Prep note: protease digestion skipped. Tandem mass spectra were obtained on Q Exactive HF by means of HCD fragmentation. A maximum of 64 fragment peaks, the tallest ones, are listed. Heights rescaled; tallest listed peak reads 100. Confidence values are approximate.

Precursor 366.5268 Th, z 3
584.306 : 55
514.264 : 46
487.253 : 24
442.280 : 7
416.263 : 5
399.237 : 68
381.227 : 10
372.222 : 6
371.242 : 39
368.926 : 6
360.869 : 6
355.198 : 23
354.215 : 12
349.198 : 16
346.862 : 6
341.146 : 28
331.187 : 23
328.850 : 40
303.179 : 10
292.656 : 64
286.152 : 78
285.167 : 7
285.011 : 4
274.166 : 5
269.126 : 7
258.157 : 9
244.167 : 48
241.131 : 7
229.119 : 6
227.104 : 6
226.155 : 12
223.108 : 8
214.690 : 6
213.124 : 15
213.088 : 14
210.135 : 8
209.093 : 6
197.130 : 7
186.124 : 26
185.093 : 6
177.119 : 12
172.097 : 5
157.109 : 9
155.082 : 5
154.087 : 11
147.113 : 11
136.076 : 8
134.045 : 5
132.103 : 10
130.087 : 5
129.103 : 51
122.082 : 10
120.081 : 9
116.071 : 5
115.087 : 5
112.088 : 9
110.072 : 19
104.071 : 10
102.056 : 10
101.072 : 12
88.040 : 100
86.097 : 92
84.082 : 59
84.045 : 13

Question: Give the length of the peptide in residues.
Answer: 9 residues in total.

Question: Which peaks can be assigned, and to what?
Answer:
| m/z | ion |
|---|---|
| 147.113 | y1 +K |
| 244.167 | y2 +P |
| 372.222 | y3 +Q |
| 487.253 | y4 +D |
| 584.306 | y5 +P |
| 292.656 | y5 2+ |
| 286.152 | b2 +RE |
| 399.237 | b3 +I |
| 514.264 | b4 +D |
| 129.103 | y1-H2O |
| 130.087 | y1-NH3 |
| 226.155 | y2-H2O |
| 354.215 | y3-H2O |
| 355.198 | y3-NH3 |
| 269.126 | b2-NH3 |
| 381.227 | b3-H2O |
| 258.157 | a2 |
| 371.242 | a3 |
| 185.093 | int. DP-CO |
| 213.088 | int. DP |
| 229.119 | int. ID |
| 341.146 | int. PDQ |
| 84.045 | imm(E-H2O) |
| 84.082 | imm(K-NH3) |
| 86.097 | imm(L/I) |
| 88.040 | imm(D) |
| 101.072 | imm(Q) |
| 102.056 | imm(E) |
| 112.088 | imm(R-NH3) |

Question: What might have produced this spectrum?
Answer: REIDPDQPK
Confidence: almost certain, 99%

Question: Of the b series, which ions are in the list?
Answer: b2, b3 and b4.

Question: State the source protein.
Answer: Integrator complex subunit 6-like (INTS6L, Q5JSJ4), residues 569 to 577.

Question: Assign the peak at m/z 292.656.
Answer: The peak at m/z 292.656 comes from y5 2+, that is, the last 5 residues (PDQPK), charge 2+.